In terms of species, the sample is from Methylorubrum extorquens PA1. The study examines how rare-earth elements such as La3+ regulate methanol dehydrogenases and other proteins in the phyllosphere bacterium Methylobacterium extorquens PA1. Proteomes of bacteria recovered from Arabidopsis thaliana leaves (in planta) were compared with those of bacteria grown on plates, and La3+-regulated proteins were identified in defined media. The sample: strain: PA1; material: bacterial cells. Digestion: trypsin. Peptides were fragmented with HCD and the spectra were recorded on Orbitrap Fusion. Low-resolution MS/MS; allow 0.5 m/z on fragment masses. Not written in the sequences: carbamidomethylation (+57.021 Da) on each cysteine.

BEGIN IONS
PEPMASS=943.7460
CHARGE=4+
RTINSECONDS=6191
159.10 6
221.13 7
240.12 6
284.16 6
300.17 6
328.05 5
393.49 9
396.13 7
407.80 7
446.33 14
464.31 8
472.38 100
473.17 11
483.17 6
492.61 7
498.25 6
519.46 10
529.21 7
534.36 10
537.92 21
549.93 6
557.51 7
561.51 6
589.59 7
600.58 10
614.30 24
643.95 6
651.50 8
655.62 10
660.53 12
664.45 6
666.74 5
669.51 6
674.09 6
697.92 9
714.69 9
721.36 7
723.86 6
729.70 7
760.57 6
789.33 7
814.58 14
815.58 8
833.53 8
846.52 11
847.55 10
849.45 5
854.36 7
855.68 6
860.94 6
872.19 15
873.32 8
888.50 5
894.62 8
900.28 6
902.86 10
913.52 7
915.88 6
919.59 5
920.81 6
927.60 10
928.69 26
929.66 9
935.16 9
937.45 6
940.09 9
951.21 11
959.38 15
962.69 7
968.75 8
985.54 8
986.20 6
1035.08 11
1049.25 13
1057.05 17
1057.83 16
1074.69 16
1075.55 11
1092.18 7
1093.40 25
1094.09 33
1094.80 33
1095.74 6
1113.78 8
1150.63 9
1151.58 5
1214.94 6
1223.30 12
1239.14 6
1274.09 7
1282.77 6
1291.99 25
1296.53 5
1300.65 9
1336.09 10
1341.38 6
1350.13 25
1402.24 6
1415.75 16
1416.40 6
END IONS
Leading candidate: ARISADSIIEGLTFDDVLLRPAASSVMPGEVDIASR
Confidence in the match: 99%
Monoisotopic mass: 3770.9513 Da | Matched intensity: 38% | Cleavages seen: 15 of 35 | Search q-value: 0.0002 | Protein match: Inosine-5'-monophosphate dehydrogenase (guaB, A0A1S1P243) | Location: 2-37 | Species: Methylorubrum extorquens | Order not fixed by the main ion series: A1-I8, E10-G11, L12-T13, F14-V17, P21-S25, G29-E30, I33-R36
Peak labels:
472.38  y9^2
1094.09  b20^2
928.69  y18^2
614.30  b6 or b12^2
537.92  y10^2
1074.69  y10
872.19  y17^2
959.38  b18^2
814.58  b8
446.33  y4
660.53  y6
1223.30  y23^2
1075.55  y10 isotope
846.52  y8
902.86  b17^2
927.60  b9
1300.65  b25^2
464.31  b9^2
815.58  b8 isotope
1113.78  b11
557.51  b11^2
407.80  b8^2
664.45  b13^2
561.51  y5